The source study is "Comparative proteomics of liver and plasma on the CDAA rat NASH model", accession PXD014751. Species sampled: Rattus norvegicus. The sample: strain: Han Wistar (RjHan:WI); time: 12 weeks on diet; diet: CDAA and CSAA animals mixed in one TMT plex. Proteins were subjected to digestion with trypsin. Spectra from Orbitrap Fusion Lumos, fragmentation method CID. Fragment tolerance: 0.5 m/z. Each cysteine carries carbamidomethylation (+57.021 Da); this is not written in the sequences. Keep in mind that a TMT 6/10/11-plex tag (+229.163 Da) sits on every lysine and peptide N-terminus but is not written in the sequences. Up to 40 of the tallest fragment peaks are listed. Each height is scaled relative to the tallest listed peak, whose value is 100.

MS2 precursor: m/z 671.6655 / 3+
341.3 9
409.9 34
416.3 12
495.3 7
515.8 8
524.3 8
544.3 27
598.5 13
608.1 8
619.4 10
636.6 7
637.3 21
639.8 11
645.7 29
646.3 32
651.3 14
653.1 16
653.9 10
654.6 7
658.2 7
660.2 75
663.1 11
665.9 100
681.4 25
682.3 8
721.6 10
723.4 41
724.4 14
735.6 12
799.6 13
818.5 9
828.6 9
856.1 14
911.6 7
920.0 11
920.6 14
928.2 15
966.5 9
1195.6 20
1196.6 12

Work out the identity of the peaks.
341.3 y5^2
409.9 y6^2
416.3 y3
495.3 b2
524.3 y8^2
544.3 y4
598.5 b8^2
645.7 y10^2
665.9 parent-H2O^3
681.4 y5
682.3 y5 iso1
723.4 b4
724.4 b4 iso1
735.6 b10^2
799.6 b11^2
818.5 y6
828.6 y13^2
856.1 b12^2
920.0 b13^2
966.5 b6
1195.6 b8
1196.6 b8 iso1

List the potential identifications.
#1 QHLDNENDHHQLQR (very strong)

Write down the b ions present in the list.
b2, b4, b6, b8, b10, b11, b12 and b13.

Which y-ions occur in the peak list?
y3, y4, y5, y6, y8, y10 and y13.